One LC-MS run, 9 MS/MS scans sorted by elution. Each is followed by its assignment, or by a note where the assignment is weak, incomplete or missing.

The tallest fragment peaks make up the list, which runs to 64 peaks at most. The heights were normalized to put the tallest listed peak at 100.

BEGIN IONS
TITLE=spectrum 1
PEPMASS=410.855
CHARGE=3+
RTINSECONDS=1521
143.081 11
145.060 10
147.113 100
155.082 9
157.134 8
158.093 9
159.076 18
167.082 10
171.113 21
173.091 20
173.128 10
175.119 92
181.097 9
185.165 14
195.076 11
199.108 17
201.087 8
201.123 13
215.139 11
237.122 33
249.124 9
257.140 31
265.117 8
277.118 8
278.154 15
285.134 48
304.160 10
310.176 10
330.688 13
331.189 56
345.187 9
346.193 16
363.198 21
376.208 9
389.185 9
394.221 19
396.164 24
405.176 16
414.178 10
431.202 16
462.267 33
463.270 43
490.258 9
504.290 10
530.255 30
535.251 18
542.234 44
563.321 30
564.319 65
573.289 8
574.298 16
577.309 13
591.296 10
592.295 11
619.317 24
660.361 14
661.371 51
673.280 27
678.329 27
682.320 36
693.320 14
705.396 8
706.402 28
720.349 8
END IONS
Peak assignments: 145.060 -> b2; 158.093 -> y1-NH3; 175.119 -> y1; 304.160 -> y2; 405.176 -> prec-NH3 3+; 530.255 -> y4; 693.320 -> y5
Likeliest peptide: GSGAQHYPEER, probability 0.75

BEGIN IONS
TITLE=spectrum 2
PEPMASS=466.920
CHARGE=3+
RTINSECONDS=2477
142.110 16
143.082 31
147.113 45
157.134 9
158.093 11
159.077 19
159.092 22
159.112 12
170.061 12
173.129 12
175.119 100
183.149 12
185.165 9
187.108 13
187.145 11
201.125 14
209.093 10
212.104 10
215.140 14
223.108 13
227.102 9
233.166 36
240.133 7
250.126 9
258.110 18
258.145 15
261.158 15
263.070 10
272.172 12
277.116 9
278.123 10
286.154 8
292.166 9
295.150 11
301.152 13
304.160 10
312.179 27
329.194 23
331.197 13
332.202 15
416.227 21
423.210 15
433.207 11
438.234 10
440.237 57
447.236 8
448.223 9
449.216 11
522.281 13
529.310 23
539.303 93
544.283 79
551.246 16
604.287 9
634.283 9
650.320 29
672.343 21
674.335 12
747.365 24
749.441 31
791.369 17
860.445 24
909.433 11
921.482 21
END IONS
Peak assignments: -
Likeliest peptide: no peptide assigned

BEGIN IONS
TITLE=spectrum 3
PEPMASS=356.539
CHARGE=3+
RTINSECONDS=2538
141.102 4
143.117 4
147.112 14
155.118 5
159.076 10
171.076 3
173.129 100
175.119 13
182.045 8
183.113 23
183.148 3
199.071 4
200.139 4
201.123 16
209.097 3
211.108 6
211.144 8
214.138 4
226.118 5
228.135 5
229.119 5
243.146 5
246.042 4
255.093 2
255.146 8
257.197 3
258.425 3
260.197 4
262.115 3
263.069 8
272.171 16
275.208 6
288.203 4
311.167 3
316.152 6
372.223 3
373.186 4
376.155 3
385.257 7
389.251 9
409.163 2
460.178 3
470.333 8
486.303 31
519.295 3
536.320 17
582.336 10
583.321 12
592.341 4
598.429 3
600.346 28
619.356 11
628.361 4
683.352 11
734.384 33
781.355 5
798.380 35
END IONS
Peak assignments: 175.119 -> y1; 226.118 -> b4-NH3 2+; 288.203 -> y2; 385.257 -> y3; 486.303 -> y4; 582.336 -> y6-H2O; 583.321 -> y6-NH3; 600.346 -> y6; 683.352 -> b7
Likeliest peptide: (pyro)-QLRSGGTPIR, probability 0.70

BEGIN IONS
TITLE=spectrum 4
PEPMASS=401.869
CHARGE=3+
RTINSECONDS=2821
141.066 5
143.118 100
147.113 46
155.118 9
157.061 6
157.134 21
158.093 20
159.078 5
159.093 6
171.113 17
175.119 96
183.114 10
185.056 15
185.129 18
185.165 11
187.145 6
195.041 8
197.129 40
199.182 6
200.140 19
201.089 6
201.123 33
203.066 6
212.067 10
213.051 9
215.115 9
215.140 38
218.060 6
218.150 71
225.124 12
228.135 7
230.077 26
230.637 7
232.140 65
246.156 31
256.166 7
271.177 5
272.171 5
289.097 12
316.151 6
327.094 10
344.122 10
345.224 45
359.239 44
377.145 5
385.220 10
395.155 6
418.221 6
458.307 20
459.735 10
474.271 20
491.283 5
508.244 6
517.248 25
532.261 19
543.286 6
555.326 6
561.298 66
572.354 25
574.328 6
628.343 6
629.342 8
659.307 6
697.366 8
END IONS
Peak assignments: -
Likeliest peptide: unassigned

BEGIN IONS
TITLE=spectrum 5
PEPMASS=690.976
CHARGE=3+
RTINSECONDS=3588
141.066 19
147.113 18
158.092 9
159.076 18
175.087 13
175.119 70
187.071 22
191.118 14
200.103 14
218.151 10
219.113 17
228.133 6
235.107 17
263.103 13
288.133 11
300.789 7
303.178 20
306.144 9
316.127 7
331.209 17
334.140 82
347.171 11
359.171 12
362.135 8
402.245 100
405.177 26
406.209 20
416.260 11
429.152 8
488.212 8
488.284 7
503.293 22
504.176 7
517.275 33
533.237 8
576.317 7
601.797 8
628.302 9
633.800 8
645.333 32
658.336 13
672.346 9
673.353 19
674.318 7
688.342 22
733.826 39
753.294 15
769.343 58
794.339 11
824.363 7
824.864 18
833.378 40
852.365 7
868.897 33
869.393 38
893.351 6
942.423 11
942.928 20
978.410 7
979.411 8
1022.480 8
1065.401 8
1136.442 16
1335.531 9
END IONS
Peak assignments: -
Likeliest peptide: unknown

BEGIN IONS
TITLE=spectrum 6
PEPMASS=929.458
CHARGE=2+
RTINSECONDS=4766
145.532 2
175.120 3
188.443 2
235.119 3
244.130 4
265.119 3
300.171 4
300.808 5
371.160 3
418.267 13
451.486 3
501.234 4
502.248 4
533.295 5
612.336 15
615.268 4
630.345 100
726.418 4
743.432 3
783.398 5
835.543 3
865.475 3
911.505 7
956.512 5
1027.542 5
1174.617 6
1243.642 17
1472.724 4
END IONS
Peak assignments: -
Likeliest peptide: no reliable match

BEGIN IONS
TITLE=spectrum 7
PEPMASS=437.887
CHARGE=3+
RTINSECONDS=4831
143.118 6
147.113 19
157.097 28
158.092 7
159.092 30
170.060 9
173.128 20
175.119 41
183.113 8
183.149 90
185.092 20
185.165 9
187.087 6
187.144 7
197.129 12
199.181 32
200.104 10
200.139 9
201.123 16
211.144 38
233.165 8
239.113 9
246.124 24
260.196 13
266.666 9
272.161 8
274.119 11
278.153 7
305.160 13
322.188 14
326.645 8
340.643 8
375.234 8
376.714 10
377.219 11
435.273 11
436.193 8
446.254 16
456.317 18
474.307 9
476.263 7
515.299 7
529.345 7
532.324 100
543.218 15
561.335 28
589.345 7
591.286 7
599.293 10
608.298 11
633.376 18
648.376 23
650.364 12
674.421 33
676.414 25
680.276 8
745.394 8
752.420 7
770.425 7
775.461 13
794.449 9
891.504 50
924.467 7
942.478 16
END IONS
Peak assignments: -
Likeliest peptide: no reliable match

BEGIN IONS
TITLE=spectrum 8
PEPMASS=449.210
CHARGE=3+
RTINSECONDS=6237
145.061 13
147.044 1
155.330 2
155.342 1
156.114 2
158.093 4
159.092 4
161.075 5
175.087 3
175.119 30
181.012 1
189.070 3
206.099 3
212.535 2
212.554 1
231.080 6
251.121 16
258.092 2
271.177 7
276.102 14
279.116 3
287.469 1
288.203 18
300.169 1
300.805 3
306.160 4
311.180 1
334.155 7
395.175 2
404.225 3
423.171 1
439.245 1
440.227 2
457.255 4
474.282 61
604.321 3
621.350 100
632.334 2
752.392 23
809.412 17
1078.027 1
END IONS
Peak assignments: -
Likeliest peptide: unassigned
Seems to contain ions of: SGMFWLR [z=2] - 145.061 -> b2; 175.119 -> y1; 276.102 -> b3; 288.203 -> y2; 423.171 -> b4; 474.282 -> y3; 621.350 -> y4; 752.392 -> y5; 809.412 -> y6

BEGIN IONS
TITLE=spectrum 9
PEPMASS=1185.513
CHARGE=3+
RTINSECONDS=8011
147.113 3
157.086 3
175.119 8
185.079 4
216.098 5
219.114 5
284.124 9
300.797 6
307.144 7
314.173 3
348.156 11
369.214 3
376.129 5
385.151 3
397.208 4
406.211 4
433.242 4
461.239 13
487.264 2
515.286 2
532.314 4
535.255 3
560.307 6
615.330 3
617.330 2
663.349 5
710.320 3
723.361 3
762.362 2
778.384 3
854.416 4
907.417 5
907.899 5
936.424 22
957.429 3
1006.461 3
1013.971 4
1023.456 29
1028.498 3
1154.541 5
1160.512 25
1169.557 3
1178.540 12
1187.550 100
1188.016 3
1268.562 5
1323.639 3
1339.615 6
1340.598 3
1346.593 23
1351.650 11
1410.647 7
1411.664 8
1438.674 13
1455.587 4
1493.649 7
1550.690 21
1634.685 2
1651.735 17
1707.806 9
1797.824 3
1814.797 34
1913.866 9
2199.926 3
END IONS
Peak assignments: -
Likeliest peptide: no reliable match

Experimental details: organism=Rattus norvegicus. Liver homogenized in sodium deoxycholate buffer, reduced/alkylated (TCEP, chloroacetamide), trypsin digested, SDB-RPS StageTip cleanup; nanoLC C18 120 min gradient, Q Exactive HF-X DDA top20 HCD positive mode; MaxQuant LFQ. Experimental condition: strain: Sprague-Dawley; material: liver; treatment: disulfiram; dose: 100 mg/kg body weight; medium: standard diet; time: 12 weeks. Protease for the digest: trypsin. Fragmentation | HCD.